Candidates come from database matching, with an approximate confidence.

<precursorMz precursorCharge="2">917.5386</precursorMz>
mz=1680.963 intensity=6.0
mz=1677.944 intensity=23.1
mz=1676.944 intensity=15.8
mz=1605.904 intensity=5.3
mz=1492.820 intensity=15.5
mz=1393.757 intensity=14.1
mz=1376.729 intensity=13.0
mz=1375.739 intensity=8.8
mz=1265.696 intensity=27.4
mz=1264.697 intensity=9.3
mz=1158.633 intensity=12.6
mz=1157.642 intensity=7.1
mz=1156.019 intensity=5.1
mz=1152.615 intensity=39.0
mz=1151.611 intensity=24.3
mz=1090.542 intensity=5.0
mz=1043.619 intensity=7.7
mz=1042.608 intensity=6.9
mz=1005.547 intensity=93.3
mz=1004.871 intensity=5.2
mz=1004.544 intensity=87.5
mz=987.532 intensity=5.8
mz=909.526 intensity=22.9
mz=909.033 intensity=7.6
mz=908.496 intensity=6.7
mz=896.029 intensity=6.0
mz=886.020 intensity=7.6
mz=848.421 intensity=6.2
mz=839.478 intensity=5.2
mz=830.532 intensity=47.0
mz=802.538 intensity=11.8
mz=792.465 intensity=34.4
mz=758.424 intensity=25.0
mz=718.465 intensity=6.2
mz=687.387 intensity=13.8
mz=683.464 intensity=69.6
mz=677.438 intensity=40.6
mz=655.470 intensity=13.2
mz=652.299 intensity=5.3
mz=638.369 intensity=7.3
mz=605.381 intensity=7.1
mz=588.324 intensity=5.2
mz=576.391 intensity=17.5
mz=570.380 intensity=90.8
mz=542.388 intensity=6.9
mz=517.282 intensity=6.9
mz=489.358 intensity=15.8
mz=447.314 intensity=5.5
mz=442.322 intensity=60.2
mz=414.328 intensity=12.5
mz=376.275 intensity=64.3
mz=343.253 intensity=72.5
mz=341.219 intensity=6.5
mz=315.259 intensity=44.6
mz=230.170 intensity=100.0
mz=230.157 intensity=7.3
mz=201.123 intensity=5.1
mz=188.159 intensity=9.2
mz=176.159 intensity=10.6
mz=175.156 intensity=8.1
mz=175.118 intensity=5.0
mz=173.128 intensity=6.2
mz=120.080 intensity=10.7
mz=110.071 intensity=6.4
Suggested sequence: (tmt)-LVQLFPDDTSLK(tmt) (prob. 99%)
Matched intensity: 72% | Bond coverage: 10 of 11 | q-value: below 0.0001 | Protein match: Aspartate beta-hydroxylase (ASPH, A0ABI7WJA8) | Residues: 466-477 | Taxon: Felis catus | Measured neutral mass: 1833.063 Da
Fragment ions:
mz=1680.963 intensity=6.0 ion=unknown
mz=1677.944 intensity=23.1 ion=unknown
mz=1676.944 intensity=15.8 ion=unknown
mz=1605.904 intensity=5.3 ion=unknown
mz=1492.820 intensity=15.5 ion=unknown
mz=1393.757 intensity=14.1 ion=unknown
mz=1376.729 intensity=13.0 ion=unknown
mz=1375.739 intensity=8.8 ion=y10-17
mz=1265.696 intensity=27.4 ion=unknown
mz=1264.697 intensity=9.3 ion=y9
mz=1158.633 intensity=12.6 ion=unknown
mz=1157.642 intensity=7.1 ion=b8
mz=1156.019 intensity=5.1 ion=unknown
mz=1152.615 intensity=39.0 ion=unknown
mz=1151.611 intensity=24.3 ion=y8
mz=1090.542 intensity=5.0 ion=unknown
mz=1043.619 intensity=7.7 ion=b7 iso1
mz=1042.608 intensity=6.9 ion=b7
mz=1005.547 intensity=93.3 ion=y7 iso1
mz=1004.871 intensity=5.2 ion=unknown
mz=1004.544 intensity=87.5 ion=y7
mz=987.532 intensity=5.8 ion=unknown
mz=909.526 intensity=22.9 ion=unknown
mz=909.033 intensity=7.6 ion=p-17^2
mz=908.496 intensity=6.7 ion=unknown
mz=896.029 intensity=6.0 ion=unknown
mz=886.020 intensity=7.6 ion=unknown
mz=848.421 intensity=6.2 ion=unknown
mz=839.478 intensity=5.2 ion=unknown
mz=830.532 intensity=47.0 ion=b5
mz=802.538 intensity=11.8 ion=a5
mz=792.465 intensity=34.4 ion=y5
mz=758.424 intensity=25.0 ion=unknown
mz=718.465 intensity=6.2 ion=unknown
mz=687.387 intensity=13.8 ion=unknown
mz=683.464 intensity=69.6 ion=b4
mz=677.438 intensity=40.6 ion=y4
mz=655.470 intensity=13.2 ion=a4
mz=652.299 intensity=5.3 ion=unknown
mz=638.369 intensity=7.3 ion=unknown
mz=605.381 intensity=7.1 ion=unknown
mz=588.324 intensity=5.2 ion=unknown
mz=576.391 intensity=17.5 ion=y3
mz=570.380 intensity=90.8 ion=b3
mz=542.388 intensity=6.9 ion=a3
mz=517.282 intensity=6.9 ion=unknown
mz=489.358 intensity=15.8 ion=y2
mz=447.314 intensity=5.5 ion=unknown
mz=442.322 intensity=60.2 ion=b2
mz=414.328 intensity=12.5 ion=a2
mz=376.275 intensity=64.3 ion=y1
mz=343.253 intensity=72.5 ion=b1
mz=341.219 intensity=6.5 ion=int(VQL)
mz=315.259 intensity=44.6 ion=a1
mz=230.170 intensity=100.0 ion=whole tag
mz=230.157 intensity=7.3 ion=unknown
mz=201.123 intensity=5.1 ion=int(SL)
mz=188.159 intensity=9.2 ion=unknown
mz=176.159 intensity=10.6 ion=unknown
mz=175.156 intensity=8.1 ion=unknown
mz=175.118 intensity=5.0 ion=unknown
mz=173.128 intensity=6.2 ion=int(SL-28)
mz=120.080 intensity=10.7 ion=F immonium
mz=110.071 intensity=6.4 ion=unknown

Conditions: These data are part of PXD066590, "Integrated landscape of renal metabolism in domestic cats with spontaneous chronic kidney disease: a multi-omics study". Sample: Felis catus. Recorded for this sample: material: kidney cortex. Peptides were produced with trypsin as the protease. The data come from Orbitrap Fusion Lumos.